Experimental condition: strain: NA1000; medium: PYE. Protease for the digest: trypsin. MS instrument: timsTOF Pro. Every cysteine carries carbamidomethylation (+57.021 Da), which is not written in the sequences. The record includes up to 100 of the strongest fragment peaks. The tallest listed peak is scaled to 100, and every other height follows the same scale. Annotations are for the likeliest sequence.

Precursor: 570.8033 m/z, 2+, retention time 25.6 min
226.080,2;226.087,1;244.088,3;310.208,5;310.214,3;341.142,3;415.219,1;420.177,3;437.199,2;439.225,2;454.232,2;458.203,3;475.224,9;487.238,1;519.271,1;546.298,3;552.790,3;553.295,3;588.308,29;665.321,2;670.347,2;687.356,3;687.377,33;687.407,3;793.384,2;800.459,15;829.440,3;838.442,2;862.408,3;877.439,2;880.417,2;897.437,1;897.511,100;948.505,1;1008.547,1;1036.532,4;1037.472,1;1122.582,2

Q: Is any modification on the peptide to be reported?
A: No modification to report.

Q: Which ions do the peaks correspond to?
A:
- 475.224: y4
- 588.308: y5 +L
- 687.377: y6 +V
- 800.459: y7 +L
- 897.511: y8 +P
- 341.142: b3 +NEP
- 454.232: b4 +L
- 553.295: b5 +V
- 458.203: y4-NH3
- 670.347: y6-NH3
- 1008.547: y9-H2O
- 226.080: b2-H2O
- 437.199: b4-NH3
- 310.214: PLV internal

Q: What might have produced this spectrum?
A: NEPLVLNGER
Probability correct: 0.99
Runners-up: none

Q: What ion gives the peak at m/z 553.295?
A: The peak at m/z 553.295 is assigned to b5, which represents the first 5 residues (NEPLV), charge 1+.

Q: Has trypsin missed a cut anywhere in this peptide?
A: None were missed.